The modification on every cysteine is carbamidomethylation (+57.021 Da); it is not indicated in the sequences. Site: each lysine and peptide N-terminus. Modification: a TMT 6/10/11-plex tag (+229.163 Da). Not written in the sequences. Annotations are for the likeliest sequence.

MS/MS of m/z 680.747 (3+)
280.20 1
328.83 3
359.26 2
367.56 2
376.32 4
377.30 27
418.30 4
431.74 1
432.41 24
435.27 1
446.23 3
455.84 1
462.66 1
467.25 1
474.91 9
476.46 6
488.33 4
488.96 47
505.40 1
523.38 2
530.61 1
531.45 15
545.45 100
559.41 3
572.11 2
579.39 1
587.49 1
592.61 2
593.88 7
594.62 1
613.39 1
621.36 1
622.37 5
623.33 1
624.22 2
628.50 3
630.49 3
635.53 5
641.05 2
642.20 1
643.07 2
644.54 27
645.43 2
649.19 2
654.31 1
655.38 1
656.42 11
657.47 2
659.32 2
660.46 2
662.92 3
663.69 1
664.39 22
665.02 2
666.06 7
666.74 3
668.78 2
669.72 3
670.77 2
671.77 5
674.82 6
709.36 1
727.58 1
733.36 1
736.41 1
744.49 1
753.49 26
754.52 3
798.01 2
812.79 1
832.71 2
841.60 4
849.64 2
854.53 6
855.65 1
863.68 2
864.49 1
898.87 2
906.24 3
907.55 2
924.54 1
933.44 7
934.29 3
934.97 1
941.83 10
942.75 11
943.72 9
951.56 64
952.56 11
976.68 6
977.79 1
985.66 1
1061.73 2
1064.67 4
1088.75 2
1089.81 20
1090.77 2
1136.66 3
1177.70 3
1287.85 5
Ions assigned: 328.83 y6^2, 377.30 y7^2, 432.41 b3^2, 446.23 y4, 476.46 y9^2, 488.96 b4^2, 545.45 b5^2, 559.41 y5, 593.88 b6^2, 635.53 b7-18^2, 644.54 b7^2, 656.42 y6, 657.47 y6 isotope, 753.49 y7, 754.52 y7 isotope, 841.60 b11^2, 854.53 y8, 855.65 y8 isotope, 951.56 y9, 952.56 y9 isotope, 976.68 b4, 977.79 b4 isotope, 1064.67 y10, 1089.81 b5, 1090.77 b5 isotope, 1177.70 y11, 1287.85 b7
Suggested sequence: KFELLPTPPLSPSR, very high
Modifications: only the fixed ones
Formula: C90[13C]8H160N20[15N]2O24
Theoretical neutral mass: 2039.2185 Da
Matched intensity: 65%
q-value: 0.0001
Order taken from the database: K1-E3, P12-R14

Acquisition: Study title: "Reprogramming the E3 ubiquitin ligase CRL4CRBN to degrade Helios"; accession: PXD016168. Biological source: Homo sapiens. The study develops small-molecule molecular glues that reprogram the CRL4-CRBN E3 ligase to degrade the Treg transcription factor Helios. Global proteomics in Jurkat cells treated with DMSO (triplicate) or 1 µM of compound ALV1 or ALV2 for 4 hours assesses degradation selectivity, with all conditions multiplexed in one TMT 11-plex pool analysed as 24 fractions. The sample: run type: fraction series; strain: Jurkat; material: cells; health: T-cell acute lymphoblastic leukemia cell line; time: 4 hours; tmt channels: vehicle (DMSO) x3, ALV1 1 µM, ALV2 1 µM; fraction: 14. The enzyme used for digestion was trypsin. Precursors were fragmented using CID; instrument: Orbitrap Fusion Lumos. Fragment m/z values are accurate only to about 0.5.